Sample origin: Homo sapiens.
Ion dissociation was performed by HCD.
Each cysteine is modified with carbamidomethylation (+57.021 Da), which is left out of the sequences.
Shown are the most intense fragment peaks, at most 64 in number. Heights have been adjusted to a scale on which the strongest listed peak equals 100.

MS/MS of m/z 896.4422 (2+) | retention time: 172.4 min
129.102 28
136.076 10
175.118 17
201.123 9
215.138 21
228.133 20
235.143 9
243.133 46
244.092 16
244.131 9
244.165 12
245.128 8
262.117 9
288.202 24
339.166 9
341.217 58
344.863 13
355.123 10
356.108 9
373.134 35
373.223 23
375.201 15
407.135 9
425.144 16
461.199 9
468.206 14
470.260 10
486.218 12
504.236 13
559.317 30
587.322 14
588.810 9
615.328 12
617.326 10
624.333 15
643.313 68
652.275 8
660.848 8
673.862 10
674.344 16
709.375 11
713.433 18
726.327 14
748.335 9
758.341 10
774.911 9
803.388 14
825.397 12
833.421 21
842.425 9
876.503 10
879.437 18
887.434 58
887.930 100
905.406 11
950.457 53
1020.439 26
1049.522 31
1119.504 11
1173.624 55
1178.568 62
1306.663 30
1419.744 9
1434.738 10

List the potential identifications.
QDELKEVFEDAAEIR
Estimated confidence: 0.99

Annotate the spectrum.
175.118 y1
215.138 internal EL-CO
243.133 internal EL
244.092 b2
288.202 y2
355.123 b3-H2O
356.108 b3-NH3
373.134 b3
468.206 b4-H2O
486.218 b4
559.317 y5
674.344 y6
726.327 b6-NH3
803.388 y7
825.397 b7-NH3
842.425 b7
887.434 precursor-H2O++
887.930 precursor-NH3++
950.457 y8
1049.522 y9
1178.568 y10
1306.663 y11
1419.744 y12

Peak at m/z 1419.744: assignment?
Identity of m/z 1419.744: y12 - the last 12 residues (LKEVFEDAAEIR), charge 1+.

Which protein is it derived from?
Nucleolin (NCL, P19338), residues 406 to 420.